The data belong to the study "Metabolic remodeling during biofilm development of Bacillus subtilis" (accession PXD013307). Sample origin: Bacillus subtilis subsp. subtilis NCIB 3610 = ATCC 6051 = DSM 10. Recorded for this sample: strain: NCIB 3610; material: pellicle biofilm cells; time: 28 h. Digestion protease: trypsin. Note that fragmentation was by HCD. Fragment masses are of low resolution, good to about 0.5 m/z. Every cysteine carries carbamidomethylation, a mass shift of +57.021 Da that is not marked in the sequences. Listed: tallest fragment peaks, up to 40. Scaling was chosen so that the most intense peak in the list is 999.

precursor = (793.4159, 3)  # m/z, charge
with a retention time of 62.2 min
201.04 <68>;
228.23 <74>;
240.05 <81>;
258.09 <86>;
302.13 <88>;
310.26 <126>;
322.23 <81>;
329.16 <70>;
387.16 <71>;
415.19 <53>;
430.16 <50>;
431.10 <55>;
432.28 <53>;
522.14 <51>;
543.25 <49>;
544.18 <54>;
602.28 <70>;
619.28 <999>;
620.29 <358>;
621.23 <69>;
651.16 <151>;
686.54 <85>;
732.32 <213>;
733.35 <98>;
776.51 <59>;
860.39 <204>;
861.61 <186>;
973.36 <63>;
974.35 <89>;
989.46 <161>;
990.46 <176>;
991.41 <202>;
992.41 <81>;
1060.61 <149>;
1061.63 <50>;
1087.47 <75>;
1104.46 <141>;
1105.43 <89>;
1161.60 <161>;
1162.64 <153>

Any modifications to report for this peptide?
Modifications to report: none.

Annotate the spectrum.
322.23 y2 +FR, 522.14 y4 +TV, 619.28 y5 +P, 310.26 y5²⁺, 732.32 y6 +I, 860.39 y7 +Q, 989.46 y8 +E, 1060.61 y9 +A, 1161.60 y10 +T, 228.23 b2 +LN, 991.41 b9, 1104.46 b10 +I, 602.28 y5-NH3, 415.19 b4-NH3, 543.25 b5-H2O, 973.36 b9-H2O, 1087.47 b10-NH3, 686.54 b13-H2O²⁺, 974.35 b9-NH3 or y17²⁺, 620.29 y5 iso1, 733.35 y6 iso1, 992.41 b9 iso1, 1061.63 y9 iso1, 1105.43 b10 iso1

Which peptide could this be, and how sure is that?
LNGFETEEAIITAEQIPTVFR, 0.99

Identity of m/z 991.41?
Ion b9 is the peak at m/z 991.41: the first 9 residues (LNGFETEEA), charge 1+.

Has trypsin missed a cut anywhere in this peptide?
None present.

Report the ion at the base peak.
m/z 619.28 is identified as y5, representing the last 5 residues (PTVFR), charge 1+.

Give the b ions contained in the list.
b2, b9 and b10.